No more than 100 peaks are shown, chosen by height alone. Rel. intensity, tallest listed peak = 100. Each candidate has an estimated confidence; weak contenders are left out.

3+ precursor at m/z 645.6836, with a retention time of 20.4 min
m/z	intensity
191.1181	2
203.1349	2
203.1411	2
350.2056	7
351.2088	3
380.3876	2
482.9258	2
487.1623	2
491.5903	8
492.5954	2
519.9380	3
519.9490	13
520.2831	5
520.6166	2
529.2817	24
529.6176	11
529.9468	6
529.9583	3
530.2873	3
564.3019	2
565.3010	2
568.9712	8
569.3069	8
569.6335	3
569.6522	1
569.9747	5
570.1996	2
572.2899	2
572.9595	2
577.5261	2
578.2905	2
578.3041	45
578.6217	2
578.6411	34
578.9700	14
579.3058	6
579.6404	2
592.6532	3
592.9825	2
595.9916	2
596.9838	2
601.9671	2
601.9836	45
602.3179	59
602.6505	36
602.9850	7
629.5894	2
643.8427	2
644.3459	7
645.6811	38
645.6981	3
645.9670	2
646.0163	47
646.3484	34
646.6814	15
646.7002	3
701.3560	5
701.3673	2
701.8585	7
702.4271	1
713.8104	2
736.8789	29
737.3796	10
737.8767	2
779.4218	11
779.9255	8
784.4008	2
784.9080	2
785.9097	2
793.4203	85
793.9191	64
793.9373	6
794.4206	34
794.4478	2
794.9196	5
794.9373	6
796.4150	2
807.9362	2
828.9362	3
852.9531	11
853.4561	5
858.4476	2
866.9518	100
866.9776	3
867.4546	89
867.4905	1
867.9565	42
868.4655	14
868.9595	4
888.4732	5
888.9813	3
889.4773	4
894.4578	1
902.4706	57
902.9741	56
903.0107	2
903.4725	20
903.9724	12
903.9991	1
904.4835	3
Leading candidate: TSTRKKPERSDDALFAL, probability 0.90
Monoisotopic mass: 1934.0221 Da; Error: +3.5 ppm; Source protein: TOM1-like protein 2 (Tom1l2, Q5SRX1); Residues: 491-507; Observed mass: 1934.029 Da; Stretches of unproven order: T1-K6, P7-D11
Assignments: 203.1411 -> y2, 350.2056 -> y3, 351.2088 -> y3 M+1, 643.8427 -> b11²⁺, 645.6811 -> precursor³⁺, 646.0163 -> precursor³⁺ M+1, 646.3484 -> precursor³⁺ M+2, 646.6814 -> precursor³⁺ M+3, 701.3560 -> b12²⁺, 701.8585 -> b12²⁺ M+1, 702.4271 -> b6, 736.8789 -> b13²⁺, 737.3796 -> b13²⁺ M+1, 737.8767 -> b13²⁺ M+2, 784.4008 -> b14-H2O²⁺, 784.9080 -> b14-NH3²⁺, 793.4203 -> b14²⁺, 793.9191 -> b14²⁺ M+1, 794.4206 -> b14²⁺ M+2, 794.9196 -> b14²⁺ M+3, 858.4476 -> b15-NH3²⁺, 866.9518 -> b15²⁺, 867.4546 -> b15²⁺ M+1, 867.9565 -> b15²⁺ M+2, 868.4655 -> b15²⁺ M+3, 902.4706 -> b16²⁺, 902.9741 -> b16²⁺ M+1, 903.4725 -> b16²⁺ M+2, 903.9724 -> b16²⁺ M+3

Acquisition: Species sampled: Mus musculus. Sample conditions: material: kidney; extract: endogenous peptide extract. Protease: none. Data acquired on timsTOF HT.